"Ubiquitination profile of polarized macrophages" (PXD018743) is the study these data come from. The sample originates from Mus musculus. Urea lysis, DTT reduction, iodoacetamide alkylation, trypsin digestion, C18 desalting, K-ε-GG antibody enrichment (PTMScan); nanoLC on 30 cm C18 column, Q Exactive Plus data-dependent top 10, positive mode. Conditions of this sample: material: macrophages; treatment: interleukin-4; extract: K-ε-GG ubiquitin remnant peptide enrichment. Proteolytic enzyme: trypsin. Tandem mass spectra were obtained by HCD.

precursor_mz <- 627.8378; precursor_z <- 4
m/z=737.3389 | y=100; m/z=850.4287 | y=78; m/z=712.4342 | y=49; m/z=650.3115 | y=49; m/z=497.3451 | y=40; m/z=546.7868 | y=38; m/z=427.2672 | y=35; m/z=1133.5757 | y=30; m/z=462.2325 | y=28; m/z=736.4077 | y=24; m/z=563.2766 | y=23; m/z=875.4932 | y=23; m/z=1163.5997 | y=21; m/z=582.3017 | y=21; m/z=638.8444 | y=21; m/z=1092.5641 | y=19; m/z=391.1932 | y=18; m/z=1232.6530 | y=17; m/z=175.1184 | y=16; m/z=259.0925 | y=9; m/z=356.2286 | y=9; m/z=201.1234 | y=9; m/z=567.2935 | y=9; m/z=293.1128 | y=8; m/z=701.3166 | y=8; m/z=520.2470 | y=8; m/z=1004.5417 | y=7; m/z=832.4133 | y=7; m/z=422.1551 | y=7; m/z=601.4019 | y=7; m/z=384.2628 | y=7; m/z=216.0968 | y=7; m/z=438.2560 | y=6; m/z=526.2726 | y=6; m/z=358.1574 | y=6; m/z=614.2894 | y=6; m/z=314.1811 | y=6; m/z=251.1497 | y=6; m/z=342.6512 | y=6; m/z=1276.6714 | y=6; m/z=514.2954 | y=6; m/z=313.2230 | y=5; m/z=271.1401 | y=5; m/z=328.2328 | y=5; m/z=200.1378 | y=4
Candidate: KLAALSQYEEVLAK(+114.04)LSSTATDR
How sure: 99%
Error: -0.4 ppm; Bond coverage: 17 of 21; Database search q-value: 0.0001; Species: Mus musculus; Neutral mass: 2507.322 Da
Fragment matches: 175.1184 -> y1, 201.1234 -> LS internal, 216.0968 -> SQ internal, 259.0925 -> EE internal, 293.1128 -> YE internal, 313.2230 -> b3, 314.1811 -> AK(+114.04) internal, 328.2328 -> K(+114.04)L-CO internal, 356.2286 -> K(+114.04)L internal, 358.1574 -> EEV internal, 384.2628 -> b4, 391.1932 -> y3, 422.1551 -> YEE internal, 427.2672 -> LAK(+114.04) internal, 438.2560 -> b8 2+, 462.2325 -> y4, 497.3451 -> b5, 514.2954 -> AK(+114.04)LS internal, 546.7868 -> y9 2+, 563.2766 -> y5, 567.2935 -> b10 2+, 582.3017 -> y10 2+, 638.8444 -> y11 2+, 650.3115 -> y6, 712.4342 -> b7, 737.3389 -> y7, 832.4133 -> y8-H2O, 850.4287 -> y8, 875.4932 -> b8, 1004.5417 -> b9, 1092.5641 -> y9, 1133.5757 -> b10, 1163.5997 -> y10, 1232.6530 -> b11, 1276.6714 -> y11